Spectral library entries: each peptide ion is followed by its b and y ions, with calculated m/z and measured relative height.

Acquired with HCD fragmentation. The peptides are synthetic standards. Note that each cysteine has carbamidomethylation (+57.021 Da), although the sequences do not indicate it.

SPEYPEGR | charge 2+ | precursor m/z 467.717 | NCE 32
mz=847.394 int=4 <y7>
mz=760.315 int=1 <b7>
mz=750.342 int=52 <y6>
mz=621.299 int=65 <y5>
mz=477.198 int=4 <b4>
mz=458.236 int=100 <y4>
mz=424.201 int=35 <y7^2>
mz=361.183 int=4 <y3>
mz=314.135 int=36 <b3>
mz=311.153 int=2 <y5^2>
mz=232.140 int=22 <y2>
mz=229.622 int=10 <y4^2>
mz=185.092 int=29 <b2>
mz=175.119 int=4 <y1>

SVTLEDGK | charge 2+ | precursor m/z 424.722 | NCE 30
mz=761.404 int=1 <y7>
mz=662.336 int=100 <y6>
mz=561.288 int=19 <y5>
mz=448.204 int=31 <y4>
mz=331.671 int=2 <y6^2>
mz=319.161 int=25 <y3>
mz=288.155 int=4 <b3>
mz=281.148 int=1 <y5^2>
mz=204.134 int=29 <y2>
mz=187.108 int=32 <b2>
mz=147.113 int=9 <y1>

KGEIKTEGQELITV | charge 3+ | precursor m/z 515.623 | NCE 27
mz=1213.642 int=5 <b11>
mz=1100.558 int=3 <b10>
mz=971.516 int=2 <b9>
mz=843.457 int=1 <b8>
mz=714.391 int=15 <b13^2>
mz=663.867 int=42 <b12^2>
mz=657.393 int=3 <b6>
mz=607.325 int=100 <b11^2>
mz=556.345 int=3 <b5>
mz=550.783 int=34 <b10^2>
mz=486.261 int=4 <b9^2>
mz=428.250 int=11 <b4>
mz=332.218 int=2 <y3>
mz=315.166 int=3 <b3>
mz=219.134 int=80 <y2>
mz=186.124 int=1 <b2>
mz=118.086 int=34 <y1>

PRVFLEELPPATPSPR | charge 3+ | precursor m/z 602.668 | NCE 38
mz=984.551 int=27 <b8>
mz=871.467 int=96 <b7>
mz=822.447 int=59 <y8>
mz=742.425 int=32 <b6>
mz=727.388 int=8 <y13^2>
mz=725.394 int=100 <y7>
mz=628.341 int=26 <y6>
mz=613.382 int=13 <b5>
mz=557.304 int=21 <y5>
mz=541.306 int=5 <b9^2>
mz=500.298 int=7 <b4>
mz=456.257 int=34 <y4>
mz=411.727 int=75 <y8^2>
mz=363.201 int=21 <y7^2>
mz=272.172 int=7 <y2>
mz=175.119 int=30 <y1>

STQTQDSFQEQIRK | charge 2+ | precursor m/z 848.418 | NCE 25
mz=1379.691 int=53 <y11>
mz=1278.644 int=46 <y10>
mz=1152.480 int=18 <b10>
mz=1150.585 int=87 <y9>
mz=1035.558 int=99 <y8>
mz=948.526 int=30 <y7>
mz=804.902 int=21 <y13^2>
mz=801.458 int=29 <y6>
mz=775.366 int=19 <b13^2>
mz=754.379 int=100 <y12^2>
mz=748.311 int=12 <b7>
mz=690.349 int=88 <y11^2>
mz=673.399 int=33 <y5>
mz=661.279 int=43 <b6>
mz=639.826 int=12 <y10^2>
mz=544.357 int=30 <y4>
mz=418.193 int=36 <b4>
mz=416.298 int=16 <y3>
mz=317.146 int=14 <b3>
mz=303.214 int=48 <y2>

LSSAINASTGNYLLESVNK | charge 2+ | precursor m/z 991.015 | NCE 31
mz=1622.838 int=10 <y15>
mz=1509.754 int=69 <y14>
mz=1405.732 int=3 <b14>
mz=1395.711 int=40 <y13>
mz=1324.674 int=79 <y12>
mz=1292.648 int=2 <b13>
mz=1237.642 int=40 <y11>
mz=1179.564 int=4 <b12>
mz=1136.595 int=41 <y10>
mz=1079.573 int=10 <y9>
mz=1016.501 int=2 <b11>
mz=965.530 int=15 <y8>
mz=845.436 int=2 <b9>
mz=802.467 int=26 <y7>
mz=744.389 int=4 <b8>
mz=689.383 int=53 <y6>
mz=657.357 int=20 <b7>
mz=586.320 int=10 <b6>
mz=576.299 int=57 <y5>
mz=472.277 int=22 <b5>
mz=447.256 int=80 <y4>
mz=360.224 int=9 <y3>
mz=359.193 int=100 <b4>
mz=288.155 int=18 <b3>
mz=261.156 int=53 <y2>
mz=201.123 int=23 <b2>

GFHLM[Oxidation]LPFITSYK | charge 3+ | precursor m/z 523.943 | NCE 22
mz=959.481 int=28 <b8>
mz=855.461 int=60 <y7>
mz=758.408 int=35 <y6>
mz=715.360 int=58 <b6>
mz=611.340 int=56 <y5>
mz=602.276 int=32 <b5>
mz=587.310 int=4 <b10^2>
mz=536.786 int=16 <b9^2>
mz=498.256 int=51 <y4>
mz=484.776 int=7 <y8^2>
mz=480.244 int=30 <b8^2>
mz=428.234 int=100 <y7^2>
mz=406.710 int=66 <b7^2>
mz=397.208 int=9 <y3>
mz=358.183 int=40 <b6^2>
mz=342.156 int=2 <b3>
mz=310.176 int=3 <y2>
mz=306.174 int=11 <y5^2>
mz=301.641 int=12 <b5^2>
mz=249.632 int=3 <y4^2>
mz=147.113 int=3 <y1>